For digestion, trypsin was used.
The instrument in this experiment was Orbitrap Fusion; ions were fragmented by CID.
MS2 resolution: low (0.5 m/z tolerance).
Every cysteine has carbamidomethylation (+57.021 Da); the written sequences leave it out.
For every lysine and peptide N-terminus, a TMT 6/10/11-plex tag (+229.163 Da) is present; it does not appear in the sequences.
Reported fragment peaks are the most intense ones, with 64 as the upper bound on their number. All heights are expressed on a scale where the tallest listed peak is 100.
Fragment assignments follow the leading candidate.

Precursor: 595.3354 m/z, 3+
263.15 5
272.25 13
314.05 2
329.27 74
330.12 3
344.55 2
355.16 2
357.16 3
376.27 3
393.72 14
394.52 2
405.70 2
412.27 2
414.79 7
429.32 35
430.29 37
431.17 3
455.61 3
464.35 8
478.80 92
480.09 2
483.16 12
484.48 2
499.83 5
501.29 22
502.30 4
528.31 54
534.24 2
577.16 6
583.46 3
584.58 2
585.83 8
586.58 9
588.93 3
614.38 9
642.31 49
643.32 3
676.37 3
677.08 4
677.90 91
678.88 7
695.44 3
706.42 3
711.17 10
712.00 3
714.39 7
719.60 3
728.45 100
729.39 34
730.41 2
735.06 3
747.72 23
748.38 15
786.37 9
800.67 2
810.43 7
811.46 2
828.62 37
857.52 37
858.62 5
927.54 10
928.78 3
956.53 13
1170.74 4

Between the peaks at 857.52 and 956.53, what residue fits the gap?
The difference is 99.01, which corresponds to valine (V), residue mass 99.07.

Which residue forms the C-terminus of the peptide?
Arginine, written R.

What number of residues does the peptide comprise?
It contains 15 residues.

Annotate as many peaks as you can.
[(272.25, "y_2"), (329.27, "y_3"), (430.29, "y_4"), (501.29, "y_5"), (614.38, "y_6"), (828.62, "y_8"), (414.79, "y_8^2"), (927.54, "y_9"), (464.35, "y_9^2"), (499.83, "y_10^2"), (786.37, "b_5"), (393.72, "b_5^2"), (857.52, "b_6"), (429.32, "b_6^2"), (956.53, "b_7"), (478.80, "b_7^2"), (528.31, "b_8^2"), (1170.74, "b_9"), (585.83, "b_9^2"), (642.31, "b_10^2"), (677.90, "b_11^2"), (728.45, "b_12^2"), (810.43, "y_8-H2O"), (719.60, "b_12-H2O^2"), (748.38, "b_13-H2O^2 or b_13-NH3^2"), (431.17, "y_4+i"), (502.30, "y_5+i"), (858.62, "b_6+i")]

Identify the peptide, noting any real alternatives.
LADWAAVVDLATGPR
Match probability: 99%
Alternative assignments: -

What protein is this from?
F-box domain-containing protein (PAPYR_7009, A0ABQ8UIJ1), residues 1653 to 1667 (other genes whose proteins hold it: 1).

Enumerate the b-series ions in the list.
b5, b6, b7, b8, b9, b10, b11 and b12.

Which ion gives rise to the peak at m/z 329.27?
m/z 329.27 corresponds to y_3, i.e. the last 3 residues (GPR), charge 1+.